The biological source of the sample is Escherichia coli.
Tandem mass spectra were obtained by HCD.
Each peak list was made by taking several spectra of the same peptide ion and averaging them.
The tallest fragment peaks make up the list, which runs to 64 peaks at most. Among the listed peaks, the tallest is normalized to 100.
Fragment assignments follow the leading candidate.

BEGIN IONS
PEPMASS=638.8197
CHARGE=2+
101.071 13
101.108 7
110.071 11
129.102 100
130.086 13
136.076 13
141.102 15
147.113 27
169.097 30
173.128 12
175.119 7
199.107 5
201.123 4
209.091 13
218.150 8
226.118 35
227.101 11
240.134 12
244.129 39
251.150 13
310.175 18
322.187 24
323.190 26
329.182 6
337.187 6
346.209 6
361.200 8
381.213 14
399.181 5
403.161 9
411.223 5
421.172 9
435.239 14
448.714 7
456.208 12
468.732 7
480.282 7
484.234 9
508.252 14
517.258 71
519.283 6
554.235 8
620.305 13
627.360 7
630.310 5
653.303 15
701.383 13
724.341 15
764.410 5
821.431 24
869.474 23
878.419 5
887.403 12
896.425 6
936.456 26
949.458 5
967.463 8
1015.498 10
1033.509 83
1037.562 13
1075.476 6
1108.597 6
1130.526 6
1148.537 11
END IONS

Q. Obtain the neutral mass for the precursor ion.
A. The calculation (m/z − 1.00728) × 2 returns 1275.625 Da.

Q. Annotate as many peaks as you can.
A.
a1: 101.108
H immonium: 110.071
y1-H2O: 129.102
y1-NH3: 130.086
Y immonium: 136.076
y1: 147.113
b2-H2O: 226.118
b2-NH3: 227.101
b2: 244.129
y2: 310.175
y3: 381.213
b7 2+: 399.181
y7 2+: 411.223
b8 2+: 448.714
b4: 456.208
y8 2+: 468.732
y4: 480.282
b9 2+: 484.234
y9 2+: 517.258
internal-PN(deam)GHF: 554.235
parent-NH3 2+: 630.310
internal-PN(deam)GHFV: 653.303
y6: 764.410
y7: 821.431
b8-H2O: 878.419
b8: 896.425
y8: 936.456
b9-H2O: 949.458
b9: 967.463
y9: 1033.509
b10: 1130.526
y10: 1148.537

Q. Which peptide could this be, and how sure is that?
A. KDPN(deam)GHFVAYK
Estimated confidence: firm

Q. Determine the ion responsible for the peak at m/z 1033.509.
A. m/z: 1033.509 | Ion: y9 | Description: the last 9 residues (PNGHFVAYK), charge 1+

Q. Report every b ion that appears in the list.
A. b2, b4, b7, b8, b9 and b10.

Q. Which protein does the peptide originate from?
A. Putative dimethyl sulfoxide reductase chain YnfE (ynfE, P77374), residues 614 to 624.

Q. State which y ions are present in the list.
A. y1, y2, y3, y4, y6, y7, y8, y9 and y10.